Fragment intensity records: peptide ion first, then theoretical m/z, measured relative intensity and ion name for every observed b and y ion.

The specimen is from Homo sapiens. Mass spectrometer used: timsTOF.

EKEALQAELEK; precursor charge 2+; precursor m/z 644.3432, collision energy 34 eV
387.187 / 49.7% <b3>
389.239 / 39.4% <y3>
458.225 / 49.1% <b4>
518.282 / 41.8% <y4>
589.319 / 100.0% <y5>
717.378 / 68.5% <y6>
770.404 / 23.6% <b7>
830.462 / 52.1% <y7>
901.499 / 89.7% <y8>
1012.531 / 41.8% <b9>
1030.542 / 56.3% <y9>
1141.573 / 33.3% <b10>

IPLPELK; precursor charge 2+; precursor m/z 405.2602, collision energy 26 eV
211.144 / 14.1% <b2>
260.197 / 22.3% <y2>
324.228 / 7.7% <b3>
389.239 / 24.7% <y3>
486.292 / 100.0% <y4>
550.324 / 11.1% <b5>
599.376 / 16.7% <y5>
663.408 / 7.2% <b6>
696.429 / 35.0% <y6>

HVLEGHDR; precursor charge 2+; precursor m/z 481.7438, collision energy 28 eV
237.135 / 12.4% <b2>
350.219 / 22.1% <b3>
479.261 / 9.5% <b4>
484.226 / 13.1% <y4>
536.283 / 5.8% <b5>
613.269 / 25.9% <y5>
726.353 / 100.0% <y6>
788.369 / 5.5% <b7>
825.421 / 27.2% <y7>

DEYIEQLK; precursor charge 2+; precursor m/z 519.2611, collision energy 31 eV
245.077 / 100.0% <b2>
260.197 / 49.1% <y2>
388.255 / 58.8% <y3>
408.140 / 26.5% <b3>
517.298 / 53.1% <y4>
630.382 / 86.3% <y5>
778.325 / 29.6% <b6>
793.445 / 38.9% <y6>
922.488 / 16.4% <y7>